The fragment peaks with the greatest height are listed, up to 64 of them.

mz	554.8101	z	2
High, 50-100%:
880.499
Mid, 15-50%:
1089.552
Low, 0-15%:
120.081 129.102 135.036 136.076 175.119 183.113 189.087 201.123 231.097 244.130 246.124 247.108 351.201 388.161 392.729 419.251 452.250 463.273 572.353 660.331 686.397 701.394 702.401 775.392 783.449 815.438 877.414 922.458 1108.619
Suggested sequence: EVPPNQIVGR
Assignment confidence: confident
Other possibilities: none
Mods: none
Calculated monoisotopic mass: 1107.6037 Da
Intensity explained: 67%
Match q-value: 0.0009
Species: Homo sapiens
Measured neutral mass: 1107.606 Da
Residues the ladder does not order: E1-V2, Q6-G9
Marked peaks: 175.119 (y1+), 201.123 (a2+), 572.353 (y5+), 686.397 (y6+), 783.449 (y7+), 880.499 (y8+), 1108.619 (prec+)

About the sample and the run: Sample species: Homo sapiens. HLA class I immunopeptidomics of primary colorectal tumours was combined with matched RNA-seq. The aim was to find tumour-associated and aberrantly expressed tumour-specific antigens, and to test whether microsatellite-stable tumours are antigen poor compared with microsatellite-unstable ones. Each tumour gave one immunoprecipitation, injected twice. The sample: material: primary tumor tissue (colon); clinical group: colorectal adenocarcinoma; extract: HLA class I peptides (W6/32 immunoprecipitation). No protease step here; the peptides were measured undigested. Instrument | Orbitrap Ascend.